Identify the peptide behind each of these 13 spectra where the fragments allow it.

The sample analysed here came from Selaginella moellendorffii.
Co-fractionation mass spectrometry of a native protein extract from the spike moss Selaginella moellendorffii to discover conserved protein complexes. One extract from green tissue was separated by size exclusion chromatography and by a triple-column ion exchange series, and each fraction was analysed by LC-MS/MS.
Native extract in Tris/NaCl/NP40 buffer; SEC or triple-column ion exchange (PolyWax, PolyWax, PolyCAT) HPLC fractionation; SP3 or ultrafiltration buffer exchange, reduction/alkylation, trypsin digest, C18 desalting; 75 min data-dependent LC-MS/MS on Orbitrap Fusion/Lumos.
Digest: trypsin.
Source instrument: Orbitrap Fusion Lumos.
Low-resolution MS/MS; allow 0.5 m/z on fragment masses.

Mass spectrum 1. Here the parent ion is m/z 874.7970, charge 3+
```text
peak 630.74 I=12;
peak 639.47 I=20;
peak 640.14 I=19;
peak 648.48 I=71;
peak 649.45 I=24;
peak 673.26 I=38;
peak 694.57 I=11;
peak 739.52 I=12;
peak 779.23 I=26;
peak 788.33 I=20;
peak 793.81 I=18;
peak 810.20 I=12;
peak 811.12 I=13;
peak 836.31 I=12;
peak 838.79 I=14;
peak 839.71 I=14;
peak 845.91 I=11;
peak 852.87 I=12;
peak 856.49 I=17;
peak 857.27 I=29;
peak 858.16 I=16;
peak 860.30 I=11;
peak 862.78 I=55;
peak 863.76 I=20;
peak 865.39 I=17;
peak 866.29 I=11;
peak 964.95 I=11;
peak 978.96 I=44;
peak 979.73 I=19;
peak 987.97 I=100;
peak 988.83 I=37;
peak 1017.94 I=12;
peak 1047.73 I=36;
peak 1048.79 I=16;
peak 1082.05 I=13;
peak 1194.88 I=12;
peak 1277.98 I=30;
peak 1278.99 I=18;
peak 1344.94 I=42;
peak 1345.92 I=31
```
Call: GVTHSLVVGTINVPTVGDGGIPDFNR via the M+1 peak (probable)
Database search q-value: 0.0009; Species: Selaginella moellendorffii; Measured neutral mass: 2621.369 Da (M+1 peak); Order taken from the database: G1-V7, G9-T10, I11-V13, P14-V16, G17-I21, P22-R26
What each peak is:
* 630.74 = b13-H2O(2+)
* 639.47 = b13(2+)
* 648.48 = y5
* 649.45 = y5+i
* 673.26 = y13(2+)
* 694.57 = b7
* 788.33 = b16(2+)
* 793.81 = b8
* 836.31 = y16(2+)
* 865.39 = b18-H2O(2+)
* 964.95 = y19(2+)
* 978.96 = b21-H2O(2+)
* 987.97 = b21(2+)
* 1047.73 = y10
* 1048.79 = y10+i
* 1277.98 = b13
* 1278.99 = b13+i
* 1344.94 = y13
* 1345.92 = y13+i

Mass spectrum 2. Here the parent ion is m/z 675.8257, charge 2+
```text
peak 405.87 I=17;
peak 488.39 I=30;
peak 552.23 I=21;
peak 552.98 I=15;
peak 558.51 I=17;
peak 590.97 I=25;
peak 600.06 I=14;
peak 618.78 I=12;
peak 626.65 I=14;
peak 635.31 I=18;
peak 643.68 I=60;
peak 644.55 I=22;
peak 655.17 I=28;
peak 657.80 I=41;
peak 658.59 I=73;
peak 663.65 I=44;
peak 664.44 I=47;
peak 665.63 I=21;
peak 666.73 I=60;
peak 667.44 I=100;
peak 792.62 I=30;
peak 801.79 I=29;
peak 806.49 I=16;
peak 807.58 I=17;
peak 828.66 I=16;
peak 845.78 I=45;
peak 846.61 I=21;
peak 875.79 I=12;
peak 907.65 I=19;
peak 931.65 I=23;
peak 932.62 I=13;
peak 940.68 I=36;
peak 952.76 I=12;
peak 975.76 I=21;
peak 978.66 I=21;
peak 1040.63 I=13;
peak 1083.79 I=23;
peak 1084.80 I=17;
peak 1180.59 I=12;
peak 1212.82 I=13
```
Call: HEMSVLEVYDK via the M+1 peak (possible)
Measured neutral mass: 1349.637 Da (M+1 peak)
What each peak is:
* 635.31 = y5-H2O
* 666.73 = parent-H2O(2+)
* 1083.79 = y9
* 1084.80 = y9+i
* 1212.82 = y10

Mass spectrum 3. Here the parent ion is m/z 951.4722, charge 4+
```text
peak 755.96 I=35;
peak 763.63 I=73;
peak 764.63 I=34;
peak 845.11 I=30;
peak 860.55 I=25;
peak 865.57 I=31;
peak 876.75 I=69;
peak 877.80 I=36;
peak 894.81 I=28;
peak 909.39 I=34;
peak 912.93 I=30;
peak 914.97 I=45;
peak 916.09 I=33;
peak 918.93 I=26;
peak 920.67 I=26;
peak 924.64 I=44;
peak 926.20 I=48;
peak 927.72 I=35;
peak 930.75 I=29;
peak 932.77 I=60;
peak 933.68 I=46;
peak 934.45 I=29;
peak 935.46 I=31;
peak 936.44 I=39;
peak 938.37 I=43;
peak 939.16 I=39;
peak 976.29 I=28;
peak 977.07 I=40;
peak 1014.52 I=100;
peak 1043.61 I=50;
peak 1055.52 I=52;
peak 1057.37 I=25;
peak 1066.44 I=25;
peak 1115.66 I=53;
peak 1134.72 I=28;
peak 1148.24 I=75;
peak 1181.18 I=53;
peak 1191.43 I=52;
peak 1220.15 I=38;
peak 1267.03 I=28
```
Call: IPEGIM[Oxidation]KPSASQDEAKPVVDGVDSSGSDLLSSEVVDK via the M+1 peak (possible)
Measured neutral mass: 3801.860 Da (M+1 peak)
What each peak is:
* 763.63 = y7
* 764.63 = y7+i
* 876.75 = y8
* 877.80 = y8+i
* 1055.52 = b20(2+)

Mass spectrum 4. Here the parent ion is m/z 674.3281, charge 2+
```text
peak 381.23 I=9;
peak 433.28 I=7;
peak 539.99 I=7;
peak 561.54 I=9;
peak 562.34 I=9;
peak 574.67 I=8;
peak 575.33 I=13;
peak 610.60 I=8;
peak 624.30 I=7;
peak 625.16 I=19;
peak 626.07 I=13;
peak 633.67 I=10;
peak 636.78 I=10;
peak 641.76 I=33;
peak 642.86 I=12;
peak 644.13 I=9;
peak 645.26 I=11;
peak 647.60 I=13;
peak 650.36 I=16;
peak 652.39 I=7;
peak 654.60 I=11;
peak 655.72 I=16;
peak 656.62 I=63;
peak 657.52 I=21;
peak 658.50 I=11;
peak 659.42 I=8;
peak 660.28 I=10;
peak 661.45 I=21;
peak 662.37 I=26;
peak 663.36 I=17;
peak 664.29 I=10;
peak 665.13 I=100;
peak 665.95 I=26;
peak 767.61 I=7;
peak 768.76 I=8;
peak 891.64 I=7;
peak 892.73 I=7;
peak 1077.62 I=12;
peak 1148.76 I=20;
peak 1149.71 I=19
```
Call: VVAGEESIEGGDGK via the M+1 peak (confident)
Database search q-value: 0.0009; Measured neutral mass: 1346.642 Da (M+1 peak); Order taken from the database: G4-E5, E6-E9, G10-K14
What each peak is:
* 433.28 = y5
* 574.67 = y12(2+)
* 624.30 = y13(2+)
* 665.13 = parent-H2O(2+)
* 767.61 = b8-H2O
* 891.64 = y9
* 1077.62 = y11
* 1148.76 = y12
* 1149.71 = y12+i

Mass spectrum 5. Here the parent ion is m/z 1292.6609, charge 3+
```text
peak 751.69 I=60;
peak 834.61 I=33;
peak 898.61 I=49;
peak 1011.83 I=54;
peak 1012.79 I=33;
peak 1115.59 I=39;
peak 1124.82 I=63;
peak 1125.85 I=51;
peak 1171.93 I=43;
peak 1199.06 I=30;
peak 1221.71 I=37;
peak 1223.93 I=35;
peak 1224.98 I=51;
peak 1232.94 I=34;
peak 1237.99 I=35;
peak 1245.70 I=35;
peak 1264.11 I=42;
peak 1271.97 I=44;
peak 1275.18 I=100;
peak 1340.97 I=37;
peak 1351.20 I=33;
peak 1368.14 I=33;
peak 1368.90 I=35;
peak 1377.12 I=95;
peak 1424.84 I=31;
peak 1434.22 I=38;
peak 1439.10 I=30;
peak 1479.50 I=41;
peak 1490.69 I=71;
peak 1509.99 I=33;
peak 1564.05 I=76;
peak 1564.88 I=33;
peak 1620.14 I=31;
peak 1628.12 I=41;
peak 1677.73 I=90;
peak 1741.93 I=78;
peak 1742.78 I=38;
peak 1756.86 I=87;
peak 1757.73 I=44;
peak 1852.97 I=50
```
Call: EGGLDYLGNPSLVHAQSILAIW[Dioxidation]ASQVILM[Oxidation]GAVEGYR (unlikely)
Measured neutral mass: 3874.961 Da
What each peak is:
* 751.69 = y7
* 898.61 = y8
* 1011.83 = y9
* 1012.79 = y9+i
* 1124.82 = y10
* 1125.85 = y10+i
* 1223.93 = y11
* 1377.12 = b26(2+)
* 1439.10 = y13
* 1479.50 = y27(2+)
* 1509.99 = y14

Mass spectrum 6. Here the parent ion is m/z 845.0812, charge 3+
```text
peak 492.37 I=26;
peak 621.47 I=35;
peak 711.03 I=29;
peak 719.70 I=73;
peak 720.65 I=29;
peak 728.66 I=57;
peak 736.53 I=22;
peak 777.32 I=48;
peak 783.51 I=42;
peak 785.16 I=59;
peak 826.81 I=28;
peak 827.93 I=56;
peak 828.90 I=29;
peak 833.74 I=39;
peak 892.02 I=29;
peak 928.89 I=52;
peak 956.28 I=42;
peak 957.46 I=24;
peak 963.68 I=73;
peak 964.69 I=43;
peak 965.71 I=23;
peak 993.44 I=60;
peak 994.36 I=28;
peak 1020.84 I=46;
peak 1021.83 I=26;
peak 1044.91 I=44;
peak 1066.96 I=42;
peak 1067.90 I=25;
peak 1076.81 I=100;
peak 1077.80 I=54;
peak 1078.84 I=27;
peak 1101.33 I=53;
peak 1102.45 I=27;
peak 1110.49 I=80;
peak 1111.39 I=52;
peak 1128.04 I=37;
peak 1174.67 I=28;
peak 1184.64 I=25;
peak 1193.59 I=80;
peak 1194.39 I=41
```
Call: VKEDNPDDGGIESVLDQVETLMK via the M+2 peak (possible); else VKEDN[Deamidated]PDDGGIESVLDQVETLMK via the M+1 peak (unlikely)
Measured neutral mass: 2532.222 Da (M+2 peak)
What each peak is (best match):
* 492.37 = y4
* 621.47 = y5
* 728.66 = b14(2+)
* 785.16 = b15(2+)
* 956.28 = b18(2+)
* 963.68 = y8
* 964.69 = y8+i
* 1020.84 = b19(2+)
* 1076.81 = y9
* 1077.80 = y9+i

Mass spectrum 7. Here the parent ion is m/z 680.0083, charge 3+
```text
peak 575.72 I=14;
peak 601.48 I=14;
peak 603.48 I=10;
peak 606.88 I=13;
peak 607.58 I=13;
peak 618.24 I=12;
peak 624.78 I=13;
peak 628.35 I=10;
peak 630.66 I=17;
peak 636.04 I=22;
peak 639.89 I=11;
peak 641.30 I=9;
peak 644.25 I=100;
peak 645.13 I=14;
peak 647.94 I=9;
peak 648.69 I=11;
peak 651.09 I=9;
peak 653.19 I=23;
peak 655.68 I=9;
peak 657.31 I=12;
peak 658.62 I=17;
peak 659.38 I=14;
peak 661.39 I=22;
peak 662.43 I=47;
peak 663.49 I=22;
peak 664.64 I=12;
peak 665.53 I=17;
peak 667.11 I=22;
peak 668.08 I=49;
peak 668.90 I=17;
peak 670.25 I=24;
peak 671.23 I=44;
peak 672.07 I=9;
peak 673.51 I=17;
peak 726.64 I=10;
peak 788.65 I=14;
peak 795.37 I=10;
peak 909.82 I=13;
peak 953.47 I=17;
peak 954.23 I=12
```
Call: MSGGDHIHGGTVVGKLEGER via the M+2 peak (confident)
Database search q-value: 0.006; Measured neutral mass: 2037.003 Da (M+2 peak); Order taken from the database: M1-S2, G3-H6, I7-H8, G9-V13, G14-K15, L16-R20
What each peak is:
* 601.48 = y12(2+)
* 603.48 = y5
* 624.78 = b13(2+)
* 644.25 = b14-H2O(2+)
* 673.51 = parent-H2O(3+)
* 726.64 = y14(2+)
* 909.82 = y18(2+)

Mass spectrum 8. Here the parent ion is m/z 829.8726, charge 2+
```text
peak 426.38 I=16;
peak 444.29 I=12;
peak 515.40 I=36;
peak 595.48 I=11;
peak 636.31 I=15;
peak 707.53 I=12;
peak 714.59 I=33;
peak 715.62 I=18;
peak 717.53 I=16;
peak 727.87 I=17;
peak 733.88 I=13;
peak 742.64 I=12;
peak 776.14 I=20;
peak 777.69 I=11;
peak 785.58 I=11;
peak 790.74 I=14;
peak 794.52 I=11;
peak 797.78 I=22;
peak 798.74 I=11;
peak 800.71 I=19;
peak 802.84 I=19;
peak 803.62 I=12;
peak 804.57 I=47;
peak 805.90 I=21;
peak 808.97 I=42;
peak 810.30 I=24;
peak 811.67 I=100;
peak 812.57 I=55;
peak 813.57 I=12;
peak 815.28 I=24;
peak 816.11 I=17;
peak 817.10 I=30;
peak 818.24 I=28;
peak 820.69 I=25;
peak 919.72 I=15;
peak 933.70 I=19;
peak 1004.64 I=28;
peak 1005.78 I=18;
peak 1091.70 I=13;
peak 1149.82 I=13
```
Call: SSSM[Oxidation]TGSAESGTVAVDR via the M+1 peak (probable)
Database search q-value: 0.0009; Species: Selaginella moellendorffii; Measured neutral mass: 1657.731 Da (M+1 peak); Order taken from the database: S3-G6, G11-R17
What each peak is:
* 636.31 = b7-H2O
* 717.53 = y7
* 742.64 = y15(2+)
* 804.57 = y8
* 820.69 = parent-H2O(2+)
* 933.70 = y9
* 1004.64 = y10
* 1005.78 = y10+i
* 1091.70 = y11

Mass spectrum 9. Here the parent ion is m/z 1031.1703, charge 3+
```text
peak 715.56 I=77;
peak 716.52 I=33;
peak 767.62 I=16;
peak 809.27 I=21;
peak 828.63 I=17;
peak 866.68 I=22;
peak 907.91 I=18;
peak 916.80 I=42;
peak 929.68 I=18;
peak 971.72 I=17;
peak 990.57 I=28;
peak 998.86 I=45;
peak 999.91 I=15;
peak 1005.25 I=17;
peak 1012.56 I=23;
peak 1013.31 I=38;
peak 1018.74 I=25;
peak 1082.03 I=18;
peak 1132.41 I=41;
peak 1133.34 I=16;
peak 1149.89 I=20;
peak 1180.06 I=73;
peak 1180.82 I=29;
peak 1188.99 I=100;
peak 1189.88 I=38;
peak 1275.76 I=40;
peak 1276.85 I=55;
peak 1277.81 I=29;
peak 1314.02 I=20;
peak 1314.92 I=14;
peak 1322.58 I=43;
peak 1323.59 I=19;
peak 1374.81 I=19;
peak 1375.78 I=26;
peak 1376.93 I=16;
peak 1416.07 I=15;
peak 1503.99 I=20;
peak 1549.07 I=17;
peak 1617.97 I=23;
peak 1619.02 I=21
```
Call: NLHSVESAGAAYGAAAVGGEEGYTLPAVWSR via the M+1 peak (possible); else N[Deamidated]LHSVESAGAAYGAAAVGGEEGYTLPAVWSR (unlikely)
Measured neutral mass: 3090.489 Da (M+1 peak)
What each peak is (best match):
* 715.56 = y6
* 716.52 = y6+i
* 767.62 = b7
* 828.63 = y7
* 929.68 = y8
* 971.72 = b21(2+)
* 1018.74 = y20-H2O(2+)
* 1132.41 = b24(2+)
* 1188.99 = b25(2+)
* 1322.58 = b28(2+)

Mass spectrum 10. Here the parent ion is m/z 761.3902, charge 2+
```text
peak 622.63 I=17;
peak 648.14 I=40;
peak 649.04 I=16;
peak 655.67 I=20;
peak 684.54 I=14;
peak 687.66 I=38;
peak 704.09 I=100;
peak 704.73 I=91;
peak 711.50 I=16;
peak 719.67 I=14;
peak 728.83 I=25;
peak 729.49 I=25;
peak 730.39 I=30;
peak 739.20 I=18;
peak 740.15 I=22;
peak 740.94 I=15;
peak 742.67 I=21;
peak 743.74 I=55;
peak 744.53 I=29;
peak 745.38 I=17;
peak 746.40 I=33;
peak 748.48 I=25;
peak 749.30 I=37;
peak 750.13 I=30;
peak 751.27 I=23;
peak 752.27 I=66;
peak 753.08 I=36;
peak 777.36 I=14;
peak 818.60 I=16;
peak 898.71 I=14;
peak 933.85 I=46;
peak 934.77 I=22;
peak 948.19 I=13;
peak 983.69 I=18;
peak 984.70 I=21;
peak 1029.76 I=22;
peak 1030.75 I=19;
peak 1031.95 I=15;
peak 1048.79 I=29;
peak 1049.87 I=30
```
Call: FPEVDDVVM[Oxidation]VQVK via the M+1 peak (possible)
Measured neutral mass: 1520.766 Da (M+1 peak)
What each peak is:
* 687.66 = y12(2+)
* 719.67 = y6
* 752.27 = parent-H2O(2+)
* 818.60 = y7
* 933.85 = y8
* 934.77 = y8+i
* 1048.79 = y9 or b9

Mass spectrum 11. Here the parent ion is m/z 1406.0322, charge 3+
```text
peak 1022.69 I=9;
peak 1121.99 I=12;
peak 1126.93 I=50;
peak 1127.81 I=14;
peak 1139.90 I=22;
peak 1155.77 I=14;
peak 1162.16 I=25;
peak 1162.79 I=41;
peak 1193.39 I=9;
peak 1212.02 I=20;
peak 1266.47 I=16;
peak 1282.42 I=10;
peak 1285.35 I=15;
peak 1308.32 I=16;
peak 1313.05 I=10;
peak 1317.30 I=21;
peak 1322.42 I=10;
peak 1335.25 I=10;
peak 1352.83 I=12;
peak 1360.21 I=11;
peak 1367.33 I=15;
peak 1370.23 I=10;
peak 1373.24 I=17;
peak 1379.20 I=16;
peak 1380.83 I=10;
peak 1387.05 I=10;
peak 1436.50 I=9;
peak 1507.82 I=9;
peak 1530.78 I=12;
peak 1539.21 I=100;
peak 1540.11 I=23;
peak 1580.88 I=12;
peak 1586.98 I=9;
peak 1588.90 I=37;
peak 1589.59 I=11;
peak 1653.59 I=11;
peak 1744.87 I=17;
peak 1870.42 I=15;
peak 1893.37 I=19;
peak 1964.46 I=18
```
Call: SSQPLSVVIEVPTNNDIVAPGAEVVN[Deamidated]GPDDTASSQLEFYR (unlikely); else SSQPLSVVIEVPTNNDIVAPGAEVVNGPDDTASSQLEFYR via the M+1 peak (unlikely); else SSQPLSVVIEVPTNNDIVAPGAEVVNGPDDTASSQ[Deamidated]LEFYR (unlikely)
Measured neutral mass: 4215.075 Da
What each peak is (best match):
* 1121.99 = b11-H2O
* 1126.93 = y21(2+)
* 1139.90 = b11
* 1162.79 = y22(2+)
* 1539.21 = y29(2+)
* 1588.90 = y30(2+)
* 1653.59 = y31(2+)
* 1893.37 = b18
* 1964.46 = b19

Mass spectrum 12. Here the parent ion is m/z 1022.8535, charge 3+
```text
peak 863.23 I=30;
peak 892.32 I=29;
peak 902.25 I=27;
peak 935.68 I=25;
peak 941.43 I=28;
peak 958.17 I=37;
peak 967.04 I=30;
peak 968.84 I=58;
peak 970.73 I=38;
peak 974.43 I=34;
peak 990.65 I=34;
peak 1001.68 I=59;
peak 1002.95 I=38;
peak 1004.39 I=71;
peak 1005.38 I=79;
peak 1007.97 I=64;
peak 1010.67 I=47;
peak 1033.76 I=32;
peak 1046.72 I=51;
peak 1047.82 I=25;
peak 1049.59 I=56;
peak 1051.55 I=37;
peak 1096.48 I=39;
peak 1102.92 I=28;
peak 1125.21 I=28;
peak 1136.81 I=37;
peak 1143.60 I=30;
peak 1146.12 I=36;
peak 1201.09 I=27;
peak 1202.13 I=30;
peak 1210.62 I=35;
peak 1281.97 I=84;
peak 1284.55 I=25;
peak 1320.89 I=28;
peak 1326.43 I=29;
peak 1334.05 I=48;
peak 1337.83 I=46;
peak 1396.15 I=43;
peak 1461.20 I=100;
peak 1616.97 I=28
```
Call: no confident match
Measured neutral mass: 3065.539 Da

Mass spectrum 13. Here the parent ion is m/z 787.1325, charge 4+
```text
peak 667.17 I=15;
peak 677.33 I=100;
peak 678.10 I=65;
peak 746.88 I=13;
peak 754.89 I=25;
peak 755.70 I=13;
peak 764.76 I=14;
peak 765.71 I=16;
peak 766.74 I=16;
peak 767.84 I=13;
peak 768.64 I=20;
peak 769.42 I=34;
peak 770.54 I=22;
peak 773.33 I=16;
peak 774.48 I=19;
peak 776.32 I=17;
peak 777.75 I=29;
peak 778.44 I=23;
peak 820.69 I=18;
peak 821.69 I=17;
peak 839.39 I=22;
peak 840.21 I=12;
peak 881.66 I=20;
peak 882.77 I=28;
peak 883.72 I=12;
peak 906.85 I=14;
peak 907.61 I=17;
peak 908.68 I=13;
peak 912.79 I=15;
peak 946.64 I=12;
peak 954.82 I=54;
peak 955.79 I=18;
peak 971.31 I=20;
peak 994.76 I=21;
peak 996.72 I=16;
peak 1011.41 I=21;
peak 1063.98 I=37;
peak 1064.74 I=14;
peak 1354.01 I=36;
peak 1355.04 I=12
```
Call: RQEEVPAAHGQESSGLSSGLESSGFESKPR via the M+2 peak (likely); else RQEEVPAAHGQ[Deamidated]ESSGLSSGLESSGFESKPR via the M+1 peak (unlikely)
Measured neutral mass: 3144.501 Da (M+2 peak)
What each peak is (best match):
* 667.17 = b12(2+)
* 820.69 = y7
* 839.39 = b16(2+)
* 881.66 = b8
* 882.77 = b17(2+)
* 906.85 = y18(2+)
* 907.61 = y8
* 954.82 = b19(2+)
* 971.31 = y19(2+)
* 994.76 = y9
* 1011.41 = b20(2+)
* 1063.98 = y21(2+)